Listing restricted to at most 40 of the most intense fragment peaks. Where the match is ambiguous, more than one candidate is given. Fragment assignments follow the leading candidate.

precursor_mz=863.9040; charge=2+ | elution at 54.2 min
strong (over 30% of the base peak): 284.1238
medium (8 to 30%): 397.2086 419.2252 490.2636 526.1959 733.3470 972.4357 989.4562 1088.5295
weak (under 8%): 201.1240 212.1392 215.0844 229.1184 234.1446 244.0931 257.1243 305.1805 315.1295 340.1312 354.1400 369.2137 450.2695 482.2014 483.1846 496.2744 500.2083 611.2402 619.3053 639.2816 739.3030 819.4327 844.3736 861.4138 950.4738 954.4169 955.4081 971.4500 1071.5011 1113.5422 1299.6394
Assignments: {"y2 +SK": 234.1446, "y3 +A": 305.1805, "y4 +N": 419.2252, "y5 +A": 490.2636, "y6 +E": 619.3053, "y7 +N": 733.3470, "y8 +Q": 861.4138, "y9 +Q": 989.4562, "y10 +V": 1088.5295, "b3 +C(pyrocam)VP": 340.1312, "b5 +AD": 526.1959, "b6 +L": 639.2816, "y8-NH3": 844.3736, "y9-H2O": 971.4500, "y9-NH3": 972.4357, "y10-NH3": 1071.5011, "a2": 215.0844, "int(DL-CO)": 201.1240, "int(DL)": 229.1184, "int(NE)": 244.0931, "int(QQ)": 257.1243, "int(PAD)": 284.1238, "int(NEA)": 315.1295, "int(PADL)": 397.2086, "int(PADLV)": 496.2744, "int(QQNE)": 500.2083}
Proposed sequence: C(pyrocam)VPADLVQQNEANASK - 0.70
Observed mass: 1725.793 Da

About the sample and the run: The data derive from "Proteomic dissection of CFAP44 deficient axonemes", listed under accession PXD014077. Biological source: Leishmania mexicana MHOM/GT/2001/U1103. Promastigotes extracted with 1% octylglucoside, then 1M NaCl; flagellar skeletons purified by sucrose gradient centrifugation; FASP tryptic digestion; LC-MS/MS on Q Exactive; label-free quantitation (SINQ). Sample conditions: strain: MHOM/GT/2001/U1103 Cas9 T7; material: flagellar skeletons (axonemes) of promastigotes; genotype: parental (Cas9 T7); extract: detergent- and salt-insoluble flagellar skeleton fraction. Digestion protease: trypsin. Instrument used: Q Exactive. Fragmentation used: HCD.